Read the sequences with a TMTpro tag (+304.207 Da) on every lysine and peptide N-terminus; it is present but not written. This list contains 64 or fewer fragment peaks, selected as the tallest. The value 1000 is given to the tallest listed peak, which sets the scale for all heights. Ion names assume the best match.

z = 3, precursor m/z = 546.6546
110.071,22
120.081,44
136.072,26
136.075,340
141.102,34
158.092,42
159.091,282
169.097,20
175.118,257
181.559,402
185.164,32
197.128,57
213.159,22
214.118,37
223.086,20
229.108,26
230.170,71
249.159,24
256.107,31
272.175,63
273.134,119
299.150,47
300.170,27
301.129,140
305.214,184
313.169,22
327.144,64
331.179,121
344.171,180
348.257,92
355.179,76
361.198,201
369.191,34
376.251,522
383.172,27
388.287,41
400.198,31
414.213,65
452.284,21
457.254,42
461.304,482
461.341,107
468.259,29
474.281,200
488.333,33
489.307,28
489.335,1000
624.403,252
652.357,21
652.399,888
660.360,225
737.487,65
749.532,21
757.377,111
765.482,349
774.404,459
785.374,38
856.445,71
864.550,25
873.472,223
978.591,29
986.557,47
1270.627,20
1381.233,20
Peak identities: 175.118 [y1+], 361.198 [y2+], 474.281 [y3+], 660.360 [y4+], 774.404 [y5+], 873.472 [y6+], 986.557 [y7+], 376.251 [b1+], 489.335 [b2+], 652.399 [b3+], 765.482 [b4+], 864.550 [b5+], 978.591 [b6+], 158.092 [y1-NH3+], 344.171 [y2-NH3+], 457.254 [y3-NH3+], 757.377 [y5-NH3+], 856.445 [y6-NH3+], 348.257 [a1+], 461.341 [a2+], 624.403 [a3+], 737.487 [a4+], 185.164 [LV-CO internal], 213.159 [LV internal], 214.118 [VN internal], 272.175 [WI-CO internal], 273.134 [NW-CO internal], 300.170 [WI internal], 301.129 [NW internal], 400.198 [VNW internal], 414.213 [NWI internal], 489.307 [LYLV internal], 136.075 [immonium Y], 159.091 [immonium W], 305.214 [whole tag]
Best candidate: ALYLVNWIWR, secure
Chemical formula: C75[13C]7H121N17[15N]2O16
Theoretical neutral mass: 1636.9414 Da
Share of listed intensity explained: 78%

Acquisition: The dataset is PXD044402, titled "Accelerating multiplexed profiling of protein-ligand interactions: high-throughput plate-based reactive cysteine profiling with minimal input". Sample source (organism): Homo sapiens. Conditions of this sample: strain: HEK293T; material: cell lysate; extract: DBIA-labelled cysteine peptides, streptavidin enrichment. Digestion enzyme: trypsin. Note that the data were acquired on Orbitrap Eclipse with HCD fragmentation.